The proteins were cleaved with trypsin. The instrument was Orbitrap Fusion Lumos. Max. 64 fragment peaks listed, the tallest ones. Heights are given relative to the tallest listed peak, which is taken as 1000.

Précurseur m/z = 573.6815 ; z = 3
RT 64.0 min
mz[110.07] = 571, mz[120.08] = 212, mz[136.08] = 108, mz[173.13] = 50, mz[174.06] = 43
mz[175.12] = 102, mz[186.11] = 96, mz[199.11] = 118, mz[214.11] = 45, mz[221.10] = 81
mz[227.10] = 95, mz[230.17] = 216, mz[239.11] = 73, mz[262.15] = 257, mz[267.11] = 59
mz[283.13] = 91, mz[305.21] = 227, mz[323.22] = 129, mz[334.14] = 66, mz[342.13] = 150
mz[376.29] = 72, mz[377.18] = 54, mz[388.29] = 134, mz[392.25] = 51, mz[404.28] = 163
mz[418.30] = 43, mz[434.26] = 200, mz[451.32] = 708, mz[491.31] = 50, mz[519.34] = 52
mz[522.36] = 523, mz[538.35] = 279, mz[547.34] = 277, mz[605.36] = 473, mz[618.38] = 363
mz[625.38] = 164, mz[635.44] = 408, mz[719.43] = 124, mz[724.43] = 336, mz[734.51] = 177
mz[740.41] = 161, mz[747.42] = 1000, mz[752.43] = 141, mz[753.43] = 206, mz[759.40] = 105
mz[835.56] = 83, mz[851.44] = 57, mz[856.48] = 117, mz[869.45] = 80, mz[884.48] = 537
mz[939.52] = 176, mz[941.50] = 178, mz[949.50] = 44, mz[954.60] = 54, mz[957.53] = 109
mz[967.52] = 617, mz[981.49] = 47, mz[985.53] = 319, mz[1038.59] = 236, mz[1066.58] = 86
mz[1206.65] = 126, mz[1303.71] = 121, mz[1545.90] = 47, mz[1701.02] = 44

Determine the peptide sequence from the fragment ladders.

With a charge of 3+, the precursor at m/z 573.6815 amounts to 1718.023 Da as a neutral molecule.

y fragments, read from the C-terminus, starting with one water and one proton (19.018):
y1 451.32: +432.30 = K(+304.21)
y2 522.36: +71.04 = A
y3 635.44: +113.08 = L/I
y4 734.51: +99.07 = V
y5 835.56: +101.05 = T
Step from the final y ion to the whole peptide (MH+): 883.47 = a gap, left open

The b ions, taken from the N-terminus, build up from a proton (1.007):
b1 434.26: +433.25 = E with the terminal +304.21
b2 547.34: +113.08 = L/I
b3 618.38: +71.04 = A
b4 747.42: +129.04 = E
b5 884.48: +137.06 = H
b6 985.53: +101.05 = T

Record: peptide [TMTpro]-ELAEHTVIAK[TMTpro], matched; mass 1718.022 Da, calculated. Caveat: nothing in these steps tells L from I.

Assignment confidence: confident, 99%
Peak assignments: 110.07 [immonium H], 221.10 [internal HT-H2O], 239.11 [internal HT], 267.11 [internal EH], 305.21 [cleaved tag], 434.26 [b1], 451.32 [y1], 519.34 [a2], 522.36 [y2], 547.34 [b2], 618.38 [b3], 635.44 [y3], 719.43 [a4], 734.51 [y4], 747.42 [b4], 835.56 [y5], 856.48 [a5], 884.48 [b5], 954.60 [y6-H2O], 957.53 [a6], 967.52 [b6-H2O], 985.53 [b6], 1066.58 [b7-H2O]
Probable second peptide in the scan: [TMTpro]-VSGGFPEDSSK[TMTpro]/3 at m/z 573.31, with 491.31 [b2], 538.35 [y2], 605.36 [b4], 625.38 [y3], 740.41 [y4], 752.43 [b5], 869.45 [y5]